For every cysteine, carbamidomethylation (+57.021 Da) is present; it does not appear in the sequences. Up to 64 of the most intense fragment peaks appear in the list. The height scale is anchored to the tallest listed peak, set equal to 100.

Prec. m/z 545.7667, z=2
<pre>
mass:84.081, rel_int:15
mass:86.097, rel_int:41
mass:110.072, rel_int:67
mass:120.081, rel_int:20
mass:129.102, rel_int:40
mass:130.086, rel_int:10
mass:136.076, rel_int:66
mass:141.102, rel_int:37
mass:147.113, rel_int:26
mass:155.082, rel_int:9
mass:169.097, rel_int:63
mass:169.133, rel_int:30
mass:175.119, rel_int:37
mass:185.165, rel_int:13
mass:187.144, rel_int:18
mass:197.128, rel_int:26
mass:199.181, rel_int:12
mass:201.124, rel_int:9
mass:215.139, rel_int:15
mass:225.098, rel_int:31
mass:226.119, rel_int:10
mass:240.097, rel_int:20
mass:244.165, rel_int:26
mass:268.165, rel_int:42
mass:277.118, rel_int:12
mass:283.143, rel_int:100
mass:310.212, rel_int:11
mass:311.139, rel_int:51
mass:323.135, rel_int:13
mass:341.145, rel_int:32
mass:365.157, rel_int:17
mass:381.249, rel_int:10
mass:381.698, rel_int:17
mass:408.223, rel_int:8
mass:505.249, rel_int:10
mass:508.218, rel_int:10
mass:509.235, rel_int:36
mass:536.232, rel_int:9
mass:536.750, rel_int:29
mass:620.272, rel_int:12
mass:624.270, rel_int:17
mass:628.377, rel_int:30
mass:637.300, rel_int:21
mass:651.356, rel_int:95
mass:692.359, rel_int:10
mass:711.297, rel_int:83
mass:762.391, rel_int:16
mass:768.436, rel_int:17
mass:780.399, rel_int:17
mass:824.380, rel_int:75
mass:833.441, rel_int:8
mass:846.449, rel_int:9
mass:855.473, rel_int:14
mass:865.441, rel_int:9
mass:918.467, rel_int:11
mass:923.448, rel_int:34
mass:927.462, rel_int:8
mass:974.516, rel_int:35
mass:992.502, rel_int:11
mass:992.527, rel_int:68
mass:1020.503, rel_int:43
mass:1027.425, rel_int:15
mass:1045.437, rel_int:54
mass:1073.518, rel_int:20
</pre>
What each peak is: 147.113 (y1 +K) | 509.235 (y4 +QM[Oxidation]S) | 637.300 (y5 +Q) | 240.097 (b2 +[Gln->pyro-Glu]-QQ) | 341.145 (b3 +T) | 129.102 (y1-H2O) | 130.086 (y1-NH3) | 620.272 (y5-NH3) | 323.135 (b3-H2O) | 84.081 (imm K-NH3) | 86.097 (imm L/I)
Suggested sequence: [Gln->pyro-Glu]-QQTLQQM[Oxidation]SK
Confidence: fairly high, 85%
Other possibilities: YFEPGNHVK (very low, 5%)
Molecular formula: C44H75N13O17S; Calculated monoisotopic mass: 1089.5125 Da; Precursor mass error: +5.9 ppm; Backbone bonds with an ion: 5 of 8; Stretches of unproven order: Q1-Q2, Q6-S8

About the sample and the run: The sample derives from Arabidopsis thaliana. Sample conditions: strain: Col-0; material: root; treatment: biotin 150 µM, 1 h; extract: streptavidin pull-down of biotinylated proteins. Enzyme: trypsin. MS instrument: Q Exactive HF. Fragment m/z values are singly charged equivalents where a charge could be assigned, and as recorded otherwise.